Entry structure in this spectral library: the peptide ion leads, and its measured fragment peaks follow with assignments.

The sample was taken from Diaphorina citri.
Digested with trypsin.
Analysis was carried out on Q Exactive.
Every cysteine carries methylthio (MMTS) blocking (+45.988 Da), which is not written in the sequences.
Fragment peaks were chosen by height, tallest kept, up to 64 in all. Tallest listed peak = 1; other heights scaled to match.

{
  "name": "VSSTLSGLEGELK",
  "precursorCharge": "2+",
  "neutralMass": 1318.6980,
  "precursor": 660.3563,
  "peaks": [[102.06, 0.056, "imm. E"], [110.07, 0.232], [114.09, 0.058], [120.08, 0.070], [129.10, 0.297, "y_1-H2O"], [130.09, 0.177, "y_1-NH3"], [136.08, 0.224], [141.10, 0.068], [143.08, 0.111], [143.12, 0.064], [147.11, 0.349, "y_1"], [159.11, 0.538, "a_2"], [161.09, 0.102], [169.10, 0.182, "b_2-H2O"], [169.13, 0.078], [171.08, 0.129], [175.12, 0.057], [185.17, 0.080], [187.11, 0.498, "b_2"], [187.14, 0.186], [189.09, 0.142], [201.12, 0.092], [213.16, 0.057], [215.14, 0.149], [217.14, 0.063], [238.12, 0.083], [238.16, 0.066], [240.10, 0.086], [240.13, 0.063, "internal-LSG-H2O"], [243.14, 0.057], [256.13, 0.308, "b_3-H2O"], [258.11, 0.170], [258.14, 0.065, "internal-LSG"], [260.20, 0.257, "y_2"], [266.15, 0.059], [284.16, 0.161], [285.13, 0.060], [316.11, 0.058, "internal-EGE"], [339.17, 0.109], [357.18, 0.151, "b_4-H2O"], [371.19, 0.190], [389.20, 0.074, "internal-SSTL"], [446.26, 0.249, "y_4"], [452.24, 0.055], [460.28, 0.059], [515.29, 0.064], [515.79, 0.057], [523.76, 0.108], [559.30, 0.057], [573.25, 0.053], [575.30, 0.115, "b_6"], [576.31, 0.162], [577.31, 0.095], [689.39, 0.091], [745.41, 0.233, "b_8"], [746.41, 0.372], [832.44, 0.500, "y_8"], [833.44, 1.000], [945.52, 0.118, "y_9"], [946.53, 0.359], [1047.58, 0.148], [1048.57, 0.151], [1134.60, 0.215], [1221.65, 0.174]]
}
Chance of being right: 99%